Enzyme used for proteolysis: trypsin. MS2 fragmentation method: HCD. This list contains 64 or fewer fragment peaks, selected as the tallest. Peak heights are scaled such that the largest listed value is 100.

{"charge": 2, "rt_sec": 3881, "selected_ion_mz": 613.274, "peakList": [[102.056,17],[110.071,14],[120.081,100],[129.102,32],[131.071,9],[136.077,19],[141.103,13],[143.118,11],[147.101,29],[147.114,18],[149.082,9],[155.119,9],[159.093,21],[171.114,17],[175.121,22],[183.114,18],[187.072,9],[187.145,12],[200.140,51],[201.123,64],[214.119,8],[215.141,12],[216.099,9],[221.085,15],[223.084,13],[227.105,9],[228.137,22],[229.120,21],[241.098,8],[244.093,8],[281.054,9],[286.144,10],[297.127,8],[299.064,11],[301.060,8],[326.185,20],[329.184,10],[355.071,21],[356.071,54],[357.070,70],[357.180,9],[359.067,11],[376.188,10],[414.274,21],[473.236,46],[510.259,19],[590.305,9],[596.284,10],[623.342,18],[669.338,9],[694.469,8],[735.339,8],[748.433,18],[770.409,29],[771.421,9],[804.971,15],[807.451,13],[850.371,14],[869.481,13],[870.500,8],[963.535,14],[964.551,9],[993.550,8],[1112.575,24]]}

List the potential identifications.
DLFDFDPNDK, probability 0.99

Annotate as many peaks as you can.
120.081 (Imm-F), 129.102 (y1-H2O), 147.114 (y1), 201.123 (a2), 229.120 (b2), 376.188 (b3), 473.236 (y4), 735.339 (y6), 850.371 (b7)